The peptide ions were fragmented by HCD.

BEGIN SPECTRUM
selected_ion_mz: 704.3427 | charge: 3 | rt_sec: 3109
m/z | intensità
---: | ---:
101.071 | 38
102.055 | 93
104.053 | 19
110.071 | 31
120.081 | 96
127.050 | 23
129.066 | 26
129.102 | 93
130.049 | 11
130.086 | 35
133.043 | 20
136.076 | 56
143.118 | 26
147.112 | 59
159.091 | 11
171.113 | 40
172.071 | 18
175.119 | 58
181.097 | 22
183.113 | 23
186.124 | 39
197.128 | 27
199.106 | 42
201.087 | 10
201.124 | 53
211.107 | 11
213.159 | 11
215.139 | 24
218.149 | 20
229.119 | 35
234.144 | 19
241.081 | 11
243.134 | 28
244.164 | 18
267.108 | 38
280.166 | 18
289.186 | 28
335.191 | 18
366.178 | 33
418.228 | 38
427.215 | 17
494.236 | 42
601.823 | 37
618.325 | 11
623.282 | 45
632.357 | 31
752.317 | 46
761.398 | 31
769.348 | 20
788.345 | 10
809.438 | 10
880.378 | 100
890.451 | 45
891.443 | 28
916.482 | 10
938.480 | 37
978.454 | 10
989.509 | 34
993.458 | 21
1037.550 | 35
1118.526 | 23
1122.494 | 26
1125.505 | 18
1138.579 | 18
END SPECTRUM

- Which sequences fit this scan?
  (ac)-SHVQEEQIEVEETIEAAK (99%)

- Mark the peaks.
  immonium Q 101.071, a1 102.055, immonium H 110.071, y1-H2O 129.102, b1 130.049, y1-NH3 130.086, y1 147.112, internal TI-H2O 197.128, internal EA 201.087, y2-NH3 201.124, internal EV-H2O 211.107, internal TI 215.139, y2 218.149, internal EV 229.119, internal IE 243.134, b2 267.108, y3 289.186, b3 366.178, y4 418.228, b4 494.236, b5 623.282, y6 632.357, b6 752.317, y7 761.398, b7 880.378, y8 890.451, y9 989.509, b8 993.458, b9 1122.494